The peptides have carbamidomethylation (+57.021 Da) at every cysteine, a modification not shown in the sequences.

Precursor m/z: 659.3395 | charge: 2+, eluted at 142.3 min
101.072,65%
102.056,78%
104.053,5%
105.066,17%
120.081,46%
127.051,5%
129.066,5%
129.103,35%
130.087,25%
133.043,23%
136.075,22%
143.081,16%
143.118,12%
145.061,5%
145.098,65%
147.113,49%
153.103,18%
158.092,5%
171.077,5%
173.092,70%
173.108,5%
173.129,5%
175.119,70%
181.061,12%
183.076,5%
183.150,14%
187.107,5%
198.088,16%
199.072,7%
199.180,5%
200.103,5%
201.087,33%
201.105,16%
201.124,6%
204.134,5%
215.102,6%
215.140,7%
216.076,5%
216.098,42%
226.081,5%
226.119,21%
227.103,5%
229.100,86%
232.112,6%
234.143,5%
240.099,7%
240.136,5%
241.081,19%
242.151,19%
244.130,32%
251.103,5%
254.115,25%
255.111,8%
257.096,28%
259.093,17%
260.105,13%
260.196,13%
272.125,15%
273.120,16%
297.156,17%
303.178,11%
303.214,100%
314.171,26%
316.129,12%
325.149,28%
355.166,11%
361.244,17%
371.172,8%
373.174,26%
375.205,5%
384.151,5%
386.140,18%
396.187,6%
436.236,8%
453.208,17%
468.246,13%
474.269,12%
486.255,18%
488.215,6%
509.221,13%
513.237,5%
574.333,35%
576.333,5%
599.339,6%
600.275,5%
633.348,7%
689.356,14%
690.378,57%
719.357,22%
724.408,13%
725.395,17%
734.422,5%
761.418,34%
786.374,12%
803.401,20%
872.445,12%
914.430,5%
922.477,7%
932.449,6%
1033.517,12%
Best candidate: (-17.03)-QAAAAGMFLNNVK, probability 90%
Chemical formula: C58H92N16O17S | Theoretical neutral mass: 1316.6547 Da | Share of listed intensity explained: 20% | Cleavages seen: 8 of 12 | Species: Felis catus | Measured neutral mass: 1316.664 Da | Residues whose order the peaks leave open: Q1-A2, F8-L9, N10-V12
Fragment assignments:
147.113: y1 +K
474.269: y4 +NNV
734.422: y6 +FL
922.477: y8 +GM
183.076: b2 +(-17.03)-QA
254.115: b3 +A
325.149: b4 +A
396.187: b5 +A
453.208: b6 +G
129.103: y1-18
130.087: y1-17
226.119: a3
297.156: a4
101.072: Imm-Q
104.053: Imm-M
120.081: Imm-F
Another precursor seems to contribute: TAAELLQSQGSQAGGSQTLK (3+), giving b2 173.092, b3 244.130, y2 260.196, y3 361.244, b4 373.174, b5 486.255, y5 576.333, b6 599.339, y7 690.378, y8 761.418

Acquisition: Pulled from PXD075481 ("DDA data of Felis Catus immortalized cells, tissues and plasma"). Source organism: Felis catus. Tissue homogenized in 8 M urea, reduced (TCEP), alkylated (iodoacetamide), trypsin digested, C18 cleaned; nanoLC DDA on Q Exactive HF, mostly 4 h gradients, three replicate runs per tissue. The digesting enzyme was trypsin. The instrument was Q Exactive HF, and the fragmentation method was HCD.